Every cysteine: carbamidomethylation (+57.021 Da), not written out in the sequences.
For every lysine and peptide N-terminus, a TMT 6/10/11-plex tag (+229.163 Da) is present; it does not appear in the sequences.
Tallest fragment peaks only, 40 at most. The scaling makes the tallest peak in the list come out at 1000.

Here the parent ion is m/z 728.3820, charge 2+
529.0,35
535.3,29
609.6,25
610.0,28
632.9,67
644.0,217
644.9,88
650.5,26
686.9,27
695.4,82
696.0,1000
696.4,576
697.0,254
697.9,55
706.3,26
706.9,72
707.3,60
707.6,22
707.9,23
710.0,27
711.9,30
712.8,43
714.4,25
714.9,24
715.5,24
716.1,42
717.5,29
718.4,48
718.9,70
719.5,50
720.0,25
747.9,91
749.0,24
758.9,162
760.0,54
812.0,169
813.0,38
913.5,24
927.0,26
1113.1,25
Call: IWN(deam)DM(ox)SSK
Confidence: 90%
Runners-up: n/a
Elemental formula: C58[13C]8H104N12[15N]2O20S
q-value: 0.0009
Source protein: Beta-1,3-galactosyltransferase 1 (B3GALT1, Q9Y5Z6)
Residues: 314-321
Organism: Homo sapiens
Peak labels: b3 644.0; y5 812.0; b4 758.9; b3 iso1 644.9; b4 iso1 760.0; y5 iso1 813.0; b2 529.0; y6 927.0; y7 1113.1

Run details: This sample is of Homo sapiens origin. Conditions of this sample: material: lens capsule; fraction: 23% acetonitrile elution step. The digestion used trypsin. The peptide ions were fragmented by CID; the mass spectrometer was Orbitrap Fusion. Fragment m/z values are accurate only to about 0.5.